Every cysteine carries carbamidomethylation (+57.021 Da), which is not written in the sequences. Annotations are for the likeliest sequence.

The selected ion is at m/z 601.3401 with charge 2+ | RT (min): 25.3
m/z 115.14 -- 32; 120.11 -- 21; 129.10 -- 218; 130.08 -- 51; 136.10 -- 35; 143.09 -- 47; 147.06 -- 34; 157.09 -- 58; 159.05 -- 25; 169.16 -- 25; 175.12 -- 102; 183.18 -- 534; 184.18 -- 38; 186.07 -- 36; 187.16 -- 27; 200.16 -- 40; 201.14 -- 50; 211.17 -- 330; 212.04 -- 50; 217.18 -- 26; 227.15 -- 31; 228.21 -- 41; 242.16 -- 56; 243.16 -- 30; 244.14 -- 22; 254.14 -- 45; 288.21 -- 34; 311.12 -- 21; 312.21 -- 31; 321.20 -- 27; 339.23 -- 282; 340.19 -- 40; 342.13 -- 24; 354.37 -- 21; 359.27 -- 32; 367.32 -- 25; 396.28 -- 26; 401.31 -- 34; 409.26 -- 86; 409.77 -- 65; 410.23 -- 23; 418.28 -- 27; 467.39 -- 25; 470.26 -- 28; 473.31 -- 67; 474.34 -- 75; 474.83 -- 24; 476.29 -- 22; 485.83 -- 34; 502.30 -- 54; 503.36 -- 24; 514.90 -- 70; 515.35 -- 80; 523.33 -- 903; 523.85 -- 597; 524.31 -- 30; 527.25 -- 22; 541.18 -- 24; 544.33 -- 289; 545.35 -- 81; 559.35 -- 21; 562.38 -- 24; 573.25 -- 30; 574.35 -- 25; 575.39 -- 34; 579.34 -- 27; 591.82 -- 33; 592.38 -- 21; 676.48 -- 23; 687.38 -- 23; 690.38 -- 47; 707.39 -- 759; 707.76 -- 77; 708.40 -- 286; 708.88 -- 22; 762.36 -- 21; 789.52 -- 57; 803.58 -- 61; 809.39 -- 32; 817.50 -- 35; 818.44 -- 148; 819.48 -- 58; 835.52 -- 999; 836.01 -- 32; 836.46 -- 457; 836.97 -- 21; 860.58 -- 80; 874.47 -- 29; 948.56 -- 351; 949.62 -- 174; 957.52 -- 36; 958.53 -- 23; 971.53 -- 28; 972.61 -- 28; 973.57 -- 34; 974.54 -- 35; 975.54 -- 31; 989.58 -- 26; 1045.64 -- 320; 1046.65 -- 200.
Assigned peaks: y1 = 175.12; y2 = 288.21; y3 = 359.27; y4 = 473.31; y5 = 544.33; y6 = 707.39; y7 = 835.52; y8 = 948.56; y9 = 1045.64; y9^2 = 523.33; b3 = 254.14; b4 = 367.32; y6-NH3 = 690.38; y7-NH3 = 818.44; a2 = 129.10; a4 = 339.23; immonium Y = 136.10; y5 M+1 = 545.35; y7-NH3 M+1 = 819.48; y8 M+1 = 949.62; y9 M+1 = 1046.65
Sequence: GVPLQYANALR
Confidence: 99%
Formula: C54H88N16O15 | Precursor mass error: +3.4 ppm | Intensity explained: 52% | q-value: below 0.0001 | Protein match: DNA-directed RNA polymerase subunit Rpo3 (rpo3, A9A5C5) | Neutral mass: 1200.666 Da

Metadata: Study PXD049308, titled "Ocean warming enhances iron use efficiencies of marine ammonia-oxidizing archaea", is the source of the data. The specimen is from Nitrosopumilus maritimus SCM1. The study asks how growth temperature and iron availability interact to shape iron requirements and iron use efficiency in the marine ammonia-oxidizing archaeon Nitrosopumilus maritimus SCM1. Cultures were grown at 23, 27 and 32 °C under low-iron (250 nM) and high-iron (1.25 µM) conditions, and whole-cell proteomes were compared. Recorded for this sample: strain: SCM1; material: whole cells; medium: trace metal clean medium with 1 mM ammonia. The protease here was trypsin. Instrument for these spectra: Orbitrap Fusion. Fragment m/z values are accurate only to about 0.5.